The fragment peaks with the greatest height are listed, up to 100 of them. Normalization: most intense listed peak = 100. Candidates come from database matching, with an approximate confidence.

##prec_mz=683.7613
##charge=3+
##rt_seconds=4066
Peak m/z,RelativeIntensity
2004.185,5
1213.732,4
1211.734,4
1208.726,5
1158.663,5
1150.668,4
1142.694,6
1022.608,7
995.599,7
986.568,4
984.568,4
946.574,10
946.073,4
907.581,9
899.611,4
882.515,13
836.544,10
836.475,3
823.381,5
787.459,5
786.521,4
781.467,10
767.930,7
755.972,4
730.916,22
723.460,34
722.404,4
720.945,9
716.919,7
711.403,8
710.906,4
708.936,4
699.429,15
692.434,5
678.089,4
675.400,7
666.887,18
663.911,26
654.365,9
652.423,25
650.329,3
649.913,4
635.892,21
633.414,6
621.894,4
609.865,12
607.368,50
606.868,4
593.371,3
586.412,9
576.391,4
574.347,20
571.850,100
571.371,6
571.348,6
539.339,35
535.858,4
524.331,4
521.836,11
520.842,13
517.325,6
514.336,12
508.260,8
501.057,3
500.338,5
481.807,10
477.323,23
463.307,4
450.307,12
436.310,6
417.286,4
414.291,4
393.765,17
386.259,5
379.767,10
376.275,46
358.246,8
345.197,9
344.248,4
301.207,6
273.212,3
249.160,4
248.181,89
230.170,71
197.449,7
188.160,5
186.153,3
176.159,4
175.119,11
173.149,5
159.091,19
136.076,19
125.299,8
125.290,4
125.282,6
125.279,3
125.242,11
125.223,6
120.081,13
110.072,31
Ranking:
#1 [TMT6plex]-K[TMT6plex]QALQDALALYK[TMT6plex]	99%
PTMs: a TMT 6/10/11-plex tag on the N-terminus, a TMT 6/10/11-plex tag on K1 and a TMT 6/10/11-plex tag on K12 | Precursor mass error: +0.9 ppm | Intensity explained: 44% | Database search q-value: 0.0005 | Taxon: Gadus morhua | Precursor neutral mass: 2048.262 Da | Residues whose order the peaks leave open: K1-Q2
Labelled peaks:
Y immonium: 136.076
tag ion: 230.170
b(2)++: 358.246
y(1): 376.275
b(3)++: 393.765
b(4)++: 450.307
b(5)++: 514.336
y(2): 539.339
b(6)++: 571.850
b(7)++: 607.368
y(3): 652.423
b(8)++: 663.911
precursor-NH3+++: 678.089
b(9)++: 699.429
y(4): 723.460
b(10)++: 755.972
b(3): 786.521
y(5): 836.544
b(4): 899.611
y(6): 907.581
y(7): 1022.608
b(6): 1142.694
y(8): 1150.668
b(7): 1213.732

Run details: The sample material stems from Gadus morhua. Conditions of this sample: material: liver. Proteolysis: trypsin. MS2 spectra: HCD, acquired on Q Exactive.